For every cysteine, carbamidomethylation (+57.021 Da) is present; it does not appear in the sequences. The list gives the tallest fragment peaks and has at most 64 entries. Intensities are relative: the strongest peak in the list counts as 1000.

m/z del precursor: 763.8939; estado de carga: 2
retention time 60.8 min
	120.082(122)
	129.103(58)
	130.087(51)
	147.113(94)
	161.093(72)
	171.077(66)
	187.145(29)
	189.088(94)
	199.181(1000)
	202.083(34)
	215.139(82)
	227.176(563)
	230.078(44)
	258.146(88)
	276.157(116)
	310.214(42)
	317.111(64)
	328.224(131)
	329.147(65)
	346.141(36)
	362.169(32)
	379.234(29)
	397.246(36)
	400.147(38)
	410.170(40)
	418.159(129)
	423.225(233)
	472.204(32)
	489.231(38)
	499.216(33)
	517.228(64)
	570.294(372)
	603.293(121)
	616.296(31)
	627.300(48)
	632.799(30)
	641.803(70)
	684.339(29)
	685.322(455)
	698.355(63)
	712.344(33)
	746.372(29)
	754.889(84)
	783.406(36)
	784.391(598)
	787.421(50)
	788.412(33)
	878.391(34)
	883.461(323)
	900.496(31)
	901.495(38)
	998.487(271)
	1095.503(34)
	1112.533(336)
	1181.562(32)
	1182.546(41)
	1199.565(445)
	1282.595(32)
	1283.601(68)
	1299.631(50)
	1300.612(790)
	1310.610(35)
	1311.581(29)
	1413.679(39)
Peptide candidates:
1. LLTSNDVVDFFQ[Deamidated]K: 0.99
Mods: deamidation on Q12 | Calculated monoisotopic mass: 1525.7664 Da | Intensity explained: 87% | Protein's organism: Homo sapiens | Order taken from the database: none
Interpreted peaks:
	120.082(122) (immonium F)
	129.103(58) (y1-H2O)
	130.087(51) (y1-NH3)
	147.113(94) (y1)
	161.093(72) (internal TS-CO)
	171.077(66) (internal TS-H2O)
	187.145(29) (internal LT-CO)
	189.088(94) (internal TS)
	199.181(1000) (a2)
	202.083(34) (internal SN)
	215.139(82) (internal LT)
	227.176(563) (b2)
	230.078(44) (internal ND)
	258.146(88) (y2-H2O)
	276.157(116) (y2)
	310.214(42) (b3-H2O)
	317.111(64) (internal SND)
	328.224(131) (b3)
	329.147(65) (internal NDV)
	346.141(36) (unknown)
	362.169(32) (unknown)
	379.234(29) (unknown)
	397.246(36) (b4-H2O)
	400.147(38) (unknown)
	410.170(40) (internal DFF)
	418.159(129) (internal TSND)
	423.225(233) (y3)
	472.204(32) (unknown)
	489.231(38) (unknown)
	499.216(33) (unknown)
	517.228(64) (unknown)
	570.294(372) (y4)
	603.293(121) (unknown)
	616.296(31) (unknown)
	627.300(48) (b6-NH3)
	632.799(30) (unknown)
	641.803(70) (y11-H2O^2)
	684.339(29) (unknown)
	685.322(455) (y5)
	698.355(63) (unknown)
	712.344(33) (unknown)
	746.372(29) (unknown)
	754.889(84) (p-H2O^2)
	783.406(36) (unknown)
	784.391(598) (y6)
	787.421(50) (unknown)
	788.412(33) (unknown)
	878.391(34) (unknown)
	883.461(323) (y7)
	900.496(31) (unknown)
	901.495(38) (unknown)
	998.487(271) (y8)
	1095.503(34) (y9-NH3)
	1112.533(336) (y9)
	1181.562(32) (y10-H2O)
	1182.546(41) (y10-NH3)
	1199.565(445) (y10)
	1282.595(32) (y11-H2O)
	1283.601(68) (unknown)
	1299.631(50) (unknown)
	1300.612(790) (y11)
	1310.610(35) (unknown)
	1311.581(29) (unknown)
	1413.679(39) (unknown)

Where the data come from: This one is from Homo sapiens. The peptides result from digestion with trypsin. Fragmentation by HCD.